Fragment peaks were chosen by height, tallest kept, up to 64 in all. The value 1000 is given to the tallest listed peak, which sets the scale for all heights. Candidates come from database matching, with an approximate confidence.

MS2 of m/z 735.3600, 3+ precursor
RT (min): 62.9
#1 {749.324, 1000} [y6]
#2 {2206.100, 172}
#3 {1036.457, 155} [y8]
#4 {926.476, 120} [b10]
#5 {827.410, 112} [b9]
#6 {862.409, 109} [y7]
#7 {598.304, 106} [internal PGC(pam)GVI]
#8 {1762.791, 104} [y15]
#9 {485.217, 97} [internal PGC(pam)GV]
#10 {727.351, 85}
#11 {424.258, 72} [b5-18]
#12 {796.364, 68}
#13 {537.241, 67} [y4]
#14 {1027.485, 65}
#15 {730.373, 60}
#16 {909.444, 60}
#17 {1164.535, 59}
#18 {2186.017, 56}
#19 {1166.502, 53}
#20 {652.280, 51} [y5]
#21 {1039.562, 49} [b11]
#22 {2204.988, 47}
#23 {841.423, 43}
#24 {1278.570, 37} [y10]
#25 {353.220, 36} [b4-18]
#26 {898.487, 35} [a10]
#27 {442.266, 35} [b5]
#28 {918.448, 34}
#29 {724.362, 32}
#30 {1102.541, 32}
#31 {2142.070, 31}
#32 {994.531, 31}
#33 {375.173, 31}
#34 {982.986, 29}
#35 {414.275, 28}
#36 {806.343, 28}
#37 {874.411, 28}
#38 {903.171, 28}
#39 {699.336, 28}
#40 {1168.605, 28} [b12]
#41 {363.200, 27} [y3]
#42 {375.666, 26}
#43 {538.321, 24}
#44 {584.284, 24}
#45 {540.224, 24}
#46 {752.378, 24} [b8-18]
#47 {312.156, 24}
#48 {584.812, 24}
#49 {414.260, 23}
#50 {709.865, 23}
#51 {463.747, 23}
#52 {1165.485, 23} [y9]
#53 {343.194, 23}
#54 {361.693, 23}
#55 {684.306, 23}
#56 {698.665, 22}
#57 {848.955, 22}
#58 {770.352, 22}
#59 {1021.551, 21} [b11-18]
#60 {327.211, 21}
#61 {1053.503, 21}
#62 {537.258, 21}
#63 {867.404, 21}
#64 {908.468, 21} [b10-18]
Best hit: VVATAPGC(pam)GVIEC(pam)IPDC(pam)TSR
Posterior probability: 0.99
Also possible: none close
Modified residues: propionamide on C8, propionamide on C13 and propionamide on C17 | Chemical formula: C91H154N26O31S3 | Calculated monoisotopic mass: 2203.0435 Da | Error: +6.6 ppm | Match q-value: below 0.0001 | Measured neutral mass: 2203.058 Da | Residues the ladder does not order: V1-A5, P6-G9, T18-R20

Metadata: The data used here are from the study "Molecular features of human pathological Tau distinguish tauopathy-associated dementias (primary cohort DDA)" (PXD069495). Organism(s): Homo sapiens. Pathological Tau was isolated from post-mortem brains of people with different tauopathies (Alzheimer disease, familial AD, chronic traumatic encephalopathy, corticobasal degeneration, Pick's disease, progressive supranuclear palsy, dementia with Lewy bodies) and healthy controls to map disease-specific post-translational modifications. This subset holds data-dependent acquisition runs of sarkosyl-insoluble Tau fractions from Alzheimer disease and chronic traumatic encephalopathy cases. Sample conditions: material: cerebral cortex; clinical group: Alzheimer disease; extract: sarkosyl-insoluble fraction. Digested with trypsin. Analysis was carried out on timsTOF Pro.